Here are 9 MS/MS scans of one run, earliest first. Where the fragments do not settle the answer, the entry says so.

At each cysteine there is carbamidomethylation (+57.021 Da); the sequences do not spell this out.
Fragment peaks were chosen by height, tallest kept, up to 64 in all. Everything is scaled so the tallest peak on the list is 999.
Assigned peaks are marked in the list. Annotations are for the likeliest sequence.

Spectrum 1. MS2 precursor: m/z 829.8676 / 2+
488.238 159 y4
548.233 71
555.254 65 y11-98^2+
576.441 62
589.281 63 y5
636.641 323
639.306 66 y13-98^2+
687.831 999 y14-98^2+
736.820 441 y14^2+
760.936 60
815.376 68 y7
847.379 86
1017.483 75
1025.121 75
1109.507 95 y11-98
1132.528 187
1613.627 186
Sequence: VSPPAPGS[Phospho]APETPEDK (confidence 0.90)
Modified residues: phosphorylation on S8; Calculated mass: 1657.7236 Da; Mass error: -1.8 ppm; Matched intensity: 63%

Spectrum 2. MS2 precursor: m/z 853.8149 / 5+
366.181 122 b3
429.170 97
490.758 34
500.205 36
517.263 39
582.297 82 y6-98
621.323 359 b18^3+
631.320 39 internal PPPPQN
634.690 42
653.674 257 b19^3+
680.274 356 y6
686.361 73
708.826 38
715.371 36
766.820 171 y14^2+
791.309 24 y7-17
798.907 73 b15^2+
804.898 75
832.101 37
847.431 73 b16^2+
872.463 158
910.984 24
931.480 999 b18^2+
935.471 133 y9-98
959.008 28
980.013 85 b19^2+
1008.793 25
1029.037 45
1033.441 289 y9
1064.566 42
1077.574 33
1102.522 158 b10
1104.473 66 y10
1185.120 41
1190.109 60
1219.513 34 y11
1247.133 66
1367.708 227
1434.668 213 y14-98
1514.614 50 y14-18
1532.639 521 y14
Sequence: VHEPPREDAAPTKPAPPAPPPPQNLQPESDAPQQPGSS[Phospho]PR (confidence 0.70) / VHEPPREDAAPTKPAPPAPPPPQNLQPESDAPQQPGS[Phospho]SPR (confidence 0.20)

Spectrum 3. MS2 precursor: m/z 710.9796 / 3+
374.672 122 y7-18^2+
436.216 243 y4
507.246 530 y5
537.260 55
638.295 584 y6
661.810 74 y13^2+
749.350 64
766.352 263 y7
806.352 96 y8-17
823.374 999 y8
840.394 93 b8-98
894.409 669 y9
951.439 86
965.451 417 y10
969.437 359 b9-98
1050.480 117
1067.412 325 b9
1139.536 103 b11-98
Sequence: AMTLS[Phospho]PQEEVAAGQMASSSR (confidence 0.85) / AMT[Phospho]LSPQEEVAAGQMASSSR (confidence 0.10)
Modified residues: phosphorylation on S5; Calculated mass: 2129.9123 Da; Mass error: +2.2 ppm; Matched intensity: 94%

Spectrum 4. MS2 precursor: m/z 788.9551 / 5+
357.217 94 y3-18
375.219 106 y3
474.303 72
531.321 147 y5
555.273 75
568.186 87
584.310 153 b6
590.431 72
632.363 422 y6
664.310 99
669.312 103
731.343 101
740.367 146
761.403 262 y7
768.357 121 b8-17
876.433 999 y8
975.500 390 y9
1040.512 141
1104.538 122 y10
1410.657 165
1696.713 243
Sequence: VQGEAVSNIQENTQT[Phospho]PTVQEESEEEEVDETGVEVK (confidence 0.30) / VQGEAVSNIQENTQTPTVQEES[Phospho]EEEEVDETGVEVK (confidence 0.10) / VQGEAVSNIQENT[Phospho]QTPTVQEESEEEEVDETGVEVK (confidence 0.05) / VQGEAVSNIQENTQTPT[Phospho]VQEESEEEEVDETGVEVK (confidence 0.05)

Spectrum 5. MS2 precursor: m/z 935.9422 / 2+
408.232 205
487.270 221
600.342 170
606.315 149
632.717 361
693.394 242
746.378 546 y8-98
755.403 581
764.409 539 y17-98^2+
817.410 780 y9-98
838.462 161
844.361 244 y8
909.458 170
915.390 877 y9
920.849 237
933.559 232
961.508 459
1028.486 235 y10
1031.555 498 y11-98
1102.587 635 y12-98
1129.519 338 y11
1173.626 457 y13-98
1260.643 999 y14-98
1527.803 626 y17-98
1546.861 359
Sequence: NMPGLSAATLASLGGTSS[Phospho]R (confidence 0.30) / NMPGLSAATLASLGGTS[Phospho]SR (confidence 0.30) / NMPGLSAATLASLGGT[Phospho]SSR (confidence 0.20) / NMPGLSAATLAS[Phospho]LGGTSSR (confidence 0.05)

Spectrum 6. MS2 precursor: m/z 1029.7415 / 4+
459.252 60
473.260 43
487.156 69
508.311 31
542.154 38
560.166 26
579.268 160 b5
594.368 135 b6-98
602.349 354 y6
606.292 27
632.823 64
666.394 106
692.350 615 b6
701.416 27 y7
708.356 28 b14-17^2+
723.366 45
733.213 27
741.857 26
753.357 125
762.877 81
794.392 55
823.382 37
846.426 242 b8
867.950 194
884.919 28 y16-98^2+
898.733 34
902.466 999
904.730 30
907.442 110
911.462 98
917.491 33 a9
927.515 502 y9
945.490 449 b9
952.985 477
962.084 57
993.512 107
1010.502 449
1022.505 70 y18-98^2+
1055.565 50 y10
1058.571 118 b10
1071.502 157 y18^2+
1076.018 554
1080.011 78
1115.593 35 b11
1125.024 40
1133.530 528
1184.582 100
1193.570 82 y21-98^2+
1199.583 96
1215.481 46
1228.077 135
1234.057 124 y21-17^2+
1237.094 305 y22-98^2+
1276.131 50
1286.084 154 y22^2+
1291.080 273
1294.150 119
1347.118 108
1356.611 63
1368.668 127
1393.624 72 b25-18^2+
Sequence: RAS[Phospho]AILPGVLGSETLSNEVFQES[Phospho]EEEKQPEVPSSLAK (confidence 0.80) / RAS[Phospho]AILPGVLGSETLS[Phospho]NEVFQESEEEKQPEVPSSLAK (confidence 0.05)

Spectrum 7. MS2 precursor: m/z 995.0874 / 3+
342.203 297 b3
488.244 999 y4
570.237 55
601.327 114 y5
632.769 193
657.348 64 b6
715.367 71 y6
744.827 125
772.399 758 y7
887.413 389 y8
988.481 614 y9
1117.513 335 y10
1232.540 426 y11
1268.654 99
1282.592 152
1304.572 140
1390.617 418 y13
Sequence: LLDLSDSTS[Phospho]VAS[Phospho]FPSADETDGNLPESR (confidence 0.20) / LLDLSDS[Phospho]TSVAS[Phospho]FPSADETDGNLPESR (confidence 0.20) / LLDLSDST[Phospho]SVAS[Phospho]FPSADETDGNLPESR (confidence 0.15) / LLDLSDS[Phospho]TS[Phospho]VASFPSADETDGNLPESR (confidence 0.10)

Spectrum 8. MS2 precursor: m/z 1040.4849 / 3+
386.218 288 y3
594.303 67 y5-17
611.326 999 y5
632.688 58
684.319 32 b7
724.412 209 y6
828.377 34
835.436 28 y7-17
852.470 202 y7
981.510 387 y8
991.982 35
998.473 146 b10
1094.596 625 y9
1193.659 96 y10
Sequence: VADPVDSSNLDTCGSIS[Phospho]QVIEQLPQPNR (confidence 0.60) / VADPVDSSNLDTCGS[Phospho]ISQVIEQLPQPNR (confidence 0.20) / VADPVDSSNLDT[Phospho]CGSISQVIEQLPQPNR (confidence 0.05)

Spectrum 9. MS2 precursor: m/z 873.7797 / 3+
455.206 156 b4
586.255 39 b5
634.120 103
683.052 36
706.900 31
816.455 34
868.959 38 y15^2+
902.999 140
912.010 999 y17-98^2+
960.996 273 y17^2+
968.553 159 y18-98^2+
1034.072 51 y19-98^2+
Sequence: [Gln->pyro-Glu]-QLTEMLPSILNQLGADSLTS[Phospho]LRR (confidence 0.20) / [Gln->pyro-Glu]-QLTEMLPSILNQLGADS[Phospho]LTSLRR (confidence 0.20) / [Gln->pyro-Glu]-QLTEMLPSILNQLGADSLT[Phospho]SLRR (confidence 0.15)

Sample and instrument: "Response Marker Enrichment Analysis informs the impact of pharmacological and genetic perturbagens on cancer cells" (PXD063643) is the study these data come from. Sample from Homo sapiens. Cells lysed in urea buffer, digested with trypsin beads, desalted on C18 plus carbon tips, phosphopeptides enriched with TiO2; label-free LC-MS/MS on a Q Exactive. Recorded for this sample: strain: HL-60; material: acute myeloid leukaemia cell line cells; health: acute myeloid leukaemia; treatment: cytarabine; dose: 2 µM; time: 2 h; extract: phosphopeptide enrichment (TiO2). Proteins were digested with trypsin. Instrument for these spectra: Q Exactive.